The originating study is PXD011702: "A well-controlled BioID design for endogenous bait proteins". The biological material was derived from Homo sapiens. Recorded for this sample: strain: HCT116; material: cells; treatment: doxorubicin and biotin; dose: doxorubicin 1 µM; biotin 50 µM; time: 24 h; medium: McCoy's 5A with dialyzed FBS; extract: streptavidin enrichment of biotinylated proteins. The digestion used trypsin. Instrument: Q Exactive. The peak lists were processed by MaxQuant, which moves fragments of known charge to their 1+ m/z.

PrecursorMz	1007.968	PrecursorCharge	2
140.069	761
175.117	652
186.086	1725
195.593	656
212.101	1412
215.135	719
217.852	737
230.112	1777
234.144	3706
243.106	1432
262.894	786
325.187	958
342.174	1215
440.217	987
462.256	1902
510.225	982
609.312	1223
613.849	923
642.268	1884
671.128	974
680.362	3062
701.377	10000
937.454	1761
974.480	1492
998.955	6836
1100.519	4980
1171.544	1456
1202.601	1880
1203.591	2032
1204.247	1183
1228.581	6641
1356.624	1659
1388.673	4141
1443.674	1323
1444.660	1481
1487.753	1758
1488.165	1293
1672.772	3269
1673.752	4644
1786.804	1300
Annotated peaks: 234.144 = y2 +SK | 462.256 = y4 +DI | 609.312 = y5 +F | 680.362 = y6 +A | 937.454 = y8 +QE | 1100.519 = y9 +Y | 1171.544 = y10 +A | 1228.581 = y11 +G | 1356.624 = y12 +Q | 1443.674 = y13 +S | 1672.772 = y15 +DN | 230.112 = b2 +QT | 212.101 = b2-H2O | 325.187 = b3-H2O | 440.217 = b4-H2O | 642.268 = b6-NH3 | 998.955 = prec-H2O 2+ | 186.086 = internal-QG
Proposed sequence: QTIDNSQGAYQEAFDISK [99%]
Modifications: none | Molecular formula: C86H131N23O33 | Theoretical neutral mass: 2013.9280 Da | Share of listed intensity explained: 53% | Backbone bonds with an ion: 12 of 17 | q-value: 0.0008 | Residues whose order the peaks leave open: Q1-T2, D4-N5, Q11-E12, D15-I16, S17-K18